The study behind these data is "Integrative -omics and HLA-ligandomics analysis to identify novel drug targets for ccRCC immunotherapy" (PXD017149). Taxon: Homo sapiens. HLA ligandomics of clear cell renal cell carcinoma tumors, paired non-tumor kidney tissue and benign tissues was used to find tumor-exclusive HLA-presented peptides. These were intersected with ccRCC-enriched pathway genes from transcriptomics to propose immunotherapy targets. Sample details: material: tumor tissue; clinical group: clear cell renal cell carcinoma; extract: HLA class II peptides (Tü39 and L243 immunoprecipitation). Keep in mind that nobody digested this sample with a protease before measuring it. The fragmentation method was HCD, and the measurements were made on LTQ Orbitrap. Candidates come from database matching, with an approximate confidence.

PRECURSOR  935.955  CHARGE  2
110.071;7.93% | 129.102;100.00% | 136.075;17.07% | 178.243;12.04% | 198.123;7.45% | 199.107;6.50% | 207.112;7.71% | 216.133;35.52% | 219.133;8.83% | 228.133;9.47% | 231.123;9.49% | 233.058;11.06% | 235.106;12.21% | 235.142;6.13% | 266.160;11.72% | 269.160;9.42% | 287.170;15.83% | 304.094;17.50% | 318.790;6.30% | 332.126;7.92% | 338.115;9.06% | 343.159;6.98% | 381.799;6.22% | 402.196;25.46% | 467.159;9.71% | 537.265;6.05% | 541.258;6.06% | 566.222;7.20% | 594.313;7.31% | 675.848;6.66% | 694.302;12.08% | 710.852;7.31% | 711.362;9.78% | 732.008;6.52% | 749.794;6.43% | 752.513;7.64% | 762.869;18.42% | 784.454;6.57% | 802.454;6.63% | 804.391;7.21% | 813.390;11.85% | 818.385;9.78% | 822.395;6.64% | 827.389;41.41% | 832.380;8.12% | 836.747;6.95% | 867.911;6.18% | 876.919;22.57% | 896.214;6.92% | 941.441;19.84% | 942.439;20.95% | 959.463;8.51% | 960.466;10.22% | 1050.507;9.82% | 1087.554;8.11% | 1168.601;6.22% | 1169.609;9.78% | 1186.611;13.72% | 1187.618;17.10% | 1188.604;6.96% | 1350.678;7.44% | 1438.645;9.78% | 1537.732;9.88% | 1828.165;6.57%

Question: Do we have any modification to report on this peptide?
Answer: Negative.

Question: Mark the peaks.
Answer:
  219.133 y2
  216.133 b2
  287.170 b3
  402.196 b4
  694.302 b6
  822.395 b7
  959.463 b8
  1087.554 b9
  1186.611 b10
  710.852 b12^2
  198.123 b2-H2O
  199.107 b2-NH3
  269.160 b3-H2O
  804.391 b7-H2O
  941.441 b8-H2O
  942.439 b8-NH3
  1168.601 b10-H2O
  867.911 b15-NH3^2
  304.094 internal ACE
  332.126 internal CEV
  338.115 internal YAC
  467.159 internal YACE
  110.071 imm. H
  136.075 imm. Y
  960.466 b8 13C
  1187.618 b10 13C

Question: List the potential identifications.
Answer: SKADYEKHKVYACEVT
ID confidence: 99%

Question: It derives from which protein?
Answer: Immunoglobulin kappa constant (IGKC, P01834), residues 75 to 90; number of other genes with the same peptide: 1.

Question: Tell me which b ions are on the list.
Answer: b2, b3, b4, b6, b7, b8, b9, b10 and b12.